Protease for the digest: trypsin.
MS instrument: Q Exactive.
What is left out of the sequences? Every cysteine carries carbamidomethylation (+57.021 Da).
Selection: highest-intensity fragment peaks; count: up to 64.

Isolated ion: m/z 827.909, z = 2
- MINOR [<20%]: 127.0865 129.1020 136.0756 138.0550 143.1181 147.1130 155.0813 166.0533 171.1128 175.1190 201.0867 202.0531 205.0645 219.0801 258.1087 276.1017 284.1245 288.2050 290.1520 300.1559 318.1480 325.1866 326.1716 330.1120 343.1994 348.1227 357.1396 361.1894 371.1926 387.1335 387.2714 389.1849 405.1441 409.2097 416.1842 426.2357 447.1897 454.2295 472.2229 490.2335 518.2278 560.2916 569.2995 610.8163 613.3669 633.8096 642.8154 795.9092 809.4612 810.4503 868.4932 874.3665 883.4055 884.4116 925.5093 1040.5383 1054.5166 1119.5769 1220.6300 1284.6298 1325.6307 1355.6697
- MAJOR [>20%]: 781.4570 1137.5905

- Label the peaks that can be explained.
  - 143.1181: a2
- 171.1128: b2
- 175.1190: y1
- 201.0867: int EA
- 219.0801: int AM(+15.99)
- 288.2050: y2
- 300.1559: b3
- 326.1716: int PQ(+0.98)V
- 330.1120: int EAM(+15.99)-H2O
- 343.1994: a4
- 348.1227: int EAM(+15.99)
- 357.1396: int PDGS
- 371.1926: b4
- 387.2714: y3
- 426.2357: y8-NH3^2
- 454.2295: b5-CH4SO
- 490.2335: a5
- 518.2278: b5
- 560.2916: y11-H2O^2
- 569.2995: y11^2
- 610.8163: y12-CH4SO^2
- 613.3669: y5
- 633.8096: y12-H2O^2
- 642.8154: y12^2
- 781.4570: y7
- 795.9092: prec-CH4SO^2
- 868.4932: y8
- 874.3665: b9
- 925.5093: y9
- 1040.5383: y10
- 1119.5769: y11-H2O
- 1137.5905: y11
- 1220.6300: y12-CH4SO
- 1284.6298: y12
- 1355.6697: y13

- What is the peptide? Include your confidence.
  #1 GIEAM(+15.99)PDGSPAPQ(+0.98)VLR (prob. 0.98)

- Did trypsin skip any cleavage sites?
  None.